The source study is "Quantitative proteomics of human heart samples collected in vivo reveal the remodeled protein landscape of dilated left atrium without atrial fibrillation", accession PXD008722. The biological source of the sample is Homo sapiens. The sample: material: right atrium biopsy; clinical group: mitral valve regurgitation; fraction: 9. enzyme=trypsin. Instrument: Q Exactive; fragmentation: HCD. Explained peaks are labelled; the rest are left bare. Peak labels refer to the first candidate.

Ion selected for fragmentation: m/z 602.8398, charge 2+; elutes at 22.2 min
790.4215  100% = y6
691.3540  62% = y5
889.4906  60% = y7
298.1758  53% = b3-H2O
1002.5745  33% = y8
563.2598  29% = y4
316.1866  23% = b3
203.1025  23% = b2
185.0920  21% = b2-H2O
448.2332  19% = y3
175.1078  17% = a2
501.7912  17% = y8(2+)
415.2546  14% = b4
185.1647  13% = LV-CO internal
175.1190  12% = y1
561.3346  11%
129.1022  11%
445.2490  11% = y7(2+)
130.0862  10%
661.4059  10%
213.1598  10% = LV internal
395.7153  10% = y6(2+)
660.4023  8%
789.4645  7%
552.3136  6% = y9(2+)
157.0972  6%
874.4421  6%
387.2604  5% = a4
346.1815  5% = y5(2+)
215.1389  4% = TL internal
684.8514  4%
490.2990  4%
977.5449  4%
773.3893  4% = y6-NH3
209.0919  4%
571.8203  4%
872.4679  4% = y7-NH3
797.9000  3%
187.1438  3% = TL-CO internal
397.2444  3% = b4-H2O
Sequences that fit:
#1 TTLVVKDC[+57.0215]IR (prob. 0.99)
Modified residues: carbamidomethylation on C8
Bond coverage: 8 of 9
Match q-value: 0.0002
Organism: Homo sapiens